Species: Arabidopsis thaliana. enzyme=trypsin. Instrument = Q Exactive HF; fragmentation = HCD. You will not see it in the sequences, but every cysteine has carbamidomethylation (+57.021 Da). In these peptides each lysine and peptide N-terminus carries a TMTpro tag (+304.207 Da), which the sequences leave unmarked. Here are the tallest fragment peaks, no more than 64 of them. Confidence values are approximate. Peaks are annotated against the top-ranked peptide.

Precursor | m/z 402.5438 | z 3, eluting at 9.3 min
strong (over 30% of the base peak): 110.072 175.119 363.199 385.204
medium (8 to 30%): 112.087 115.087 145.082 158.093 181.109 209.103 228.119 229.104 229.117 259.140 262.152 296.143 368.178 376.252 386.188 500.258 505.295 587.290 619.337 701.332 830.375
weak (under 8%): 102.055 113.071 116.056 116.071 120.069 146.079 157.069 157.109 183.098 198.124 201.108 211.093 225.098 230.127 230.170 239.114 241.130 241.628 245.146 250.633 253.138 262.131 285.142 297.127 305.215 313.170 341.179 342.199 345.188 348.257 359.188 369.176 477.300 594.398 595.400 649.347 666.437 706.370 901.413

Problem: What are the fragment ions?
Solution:
ion	m/z
immonium E	102.055
immonium H	110.072
immonium R-NH3	112.087
y1-H2O	157.109
y1-NH3	158.093
y1	175.119
int. SH	225.098
int. HT	239.114
y4-H2O^2+	241.628
y4^2+	250.633
y2	262.152
y5-H2O^2+	285.142
intact tag	305.215
y3-H2O	345.188
a1	348.257
y3	363.199
b1	376.252
a2	477.300
y4	500.258
b2	505.295
y5	587.290
b3	619.337
y6	701.332
b4	706.370
y7	830.375

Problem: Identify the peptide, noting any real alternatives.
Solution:
1. AENSHTSR | 0.99